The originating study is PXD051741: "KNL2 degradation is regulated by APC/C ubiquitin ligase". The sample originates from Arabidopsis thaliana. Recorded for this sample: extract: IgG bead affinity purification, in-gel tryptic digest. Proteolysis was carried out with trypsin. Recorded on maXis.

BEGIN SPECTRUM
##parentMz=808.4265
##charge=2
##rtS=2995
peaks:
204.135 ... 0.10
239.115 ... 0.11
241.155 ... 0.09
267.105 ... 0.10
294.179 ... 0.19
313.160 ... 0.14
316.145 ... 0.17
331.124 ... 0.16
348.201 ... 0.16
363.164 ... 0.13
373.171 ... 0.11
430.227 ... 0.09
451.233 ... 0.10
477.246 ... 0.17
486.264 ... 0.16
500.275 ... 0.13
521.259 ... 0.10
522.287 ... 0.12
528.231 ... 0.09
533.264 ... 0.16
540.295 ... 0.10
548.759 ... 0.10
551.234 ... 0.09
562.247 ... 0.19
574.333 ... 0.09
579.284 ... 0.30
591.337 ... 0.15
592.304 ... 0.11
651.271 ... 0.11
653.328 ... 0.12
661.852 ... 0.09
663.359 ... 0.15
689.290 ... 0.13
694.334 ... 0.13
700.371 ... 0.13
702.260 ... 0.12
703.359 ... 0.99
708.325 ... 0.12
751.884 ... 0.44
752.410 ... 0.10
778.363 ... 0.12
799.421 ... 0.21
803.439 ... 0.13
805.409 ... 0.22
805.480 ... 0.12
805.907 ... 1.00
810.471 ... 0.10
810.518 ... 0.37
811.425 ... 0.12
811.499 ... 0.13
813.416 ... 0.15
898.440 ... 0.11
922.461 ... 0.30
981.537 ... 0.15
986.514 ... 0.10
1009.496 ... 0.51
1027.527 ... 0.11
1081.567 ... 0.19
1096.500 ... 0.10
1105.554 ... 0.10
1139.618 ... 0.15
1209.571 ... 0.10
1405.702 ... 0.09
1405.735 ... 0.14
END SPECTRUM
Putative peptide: LPHELNVYQDIFK
Match probability: 99%
Calculated monoisotopic mass: 1614.8406 Da; Mass error: -1.3 ppm; Matched intensity: 32%; Neutral mass: 1614.838 Da; Stretches of unproven order: L5-V7, Y8-Q9, F12-K13
Peak annotations: 294.18 y2 | 348.20 b3 | 477.25 b4 | 522.29 y4 | 653.33 b11-NH3^2+ | 661.85 b11^2+ | 703.36 y11^2+ | 751.88 y12^2+ | 799.42 precursor-H2O^2+ | 803.44 b7 | 813.42 y6 | 1009.50 y8-NH3 | 1139.62 y9 | 1209.57 b10 | 1405.70 y11
Looks chimeric with: LDSGAYSTLEQFER/2 at m/z 808.38, with 373.17 b4 | 579.28 y4 | 708.33 y5 | 922.46 y7